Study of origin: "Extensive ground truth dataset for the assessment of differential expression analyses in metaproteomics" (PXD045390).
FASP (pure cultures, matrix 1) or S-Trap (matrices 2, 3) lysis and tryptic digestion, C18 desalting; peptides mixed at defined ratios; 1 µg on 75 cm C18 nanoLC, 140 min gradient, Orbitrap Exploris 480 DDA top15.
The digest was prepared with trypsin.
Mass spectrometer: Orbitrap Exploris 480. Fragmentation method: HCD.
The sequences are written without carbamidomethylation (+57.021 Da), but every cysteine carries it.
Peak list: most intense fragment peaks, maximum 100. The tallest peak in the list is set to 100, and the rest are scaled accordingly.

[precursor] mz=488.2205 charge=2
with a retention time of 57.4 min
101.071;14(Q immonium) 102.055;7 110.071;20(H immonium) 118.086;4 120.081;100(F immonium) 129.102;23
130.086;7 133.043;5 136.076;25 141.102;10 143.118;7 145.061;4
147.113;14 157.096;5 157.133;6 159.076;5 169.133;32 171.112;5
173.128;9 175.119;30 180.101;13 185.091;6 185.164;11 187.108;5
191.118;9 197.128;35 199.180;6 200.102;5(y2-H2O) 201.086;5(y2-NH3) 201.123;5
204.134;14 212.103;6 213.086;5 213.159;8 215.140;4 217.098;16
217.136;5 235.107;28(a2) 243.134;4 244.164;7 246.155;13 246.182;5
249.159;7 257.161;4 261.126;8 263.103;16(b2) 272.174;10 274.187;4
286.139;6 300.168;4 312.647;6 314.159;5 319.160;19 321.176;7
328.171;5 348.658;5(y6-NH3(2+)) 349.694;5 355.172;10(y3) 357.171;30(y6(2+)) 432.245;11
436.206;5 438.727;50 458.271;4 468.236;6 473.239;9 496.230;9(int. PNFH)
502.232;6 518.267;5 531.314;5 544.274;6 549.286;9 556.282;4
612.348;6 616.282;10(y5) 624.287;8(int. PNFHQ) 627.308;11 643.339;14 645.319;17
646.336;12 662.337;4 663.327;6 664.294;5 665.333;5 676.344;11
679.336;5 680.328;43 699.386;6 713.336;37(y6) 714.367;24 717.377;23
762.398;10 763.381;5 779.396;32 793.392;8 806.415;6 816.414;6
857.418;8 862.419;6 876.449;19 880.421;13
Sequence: FDPNFHQA
How sure: 60%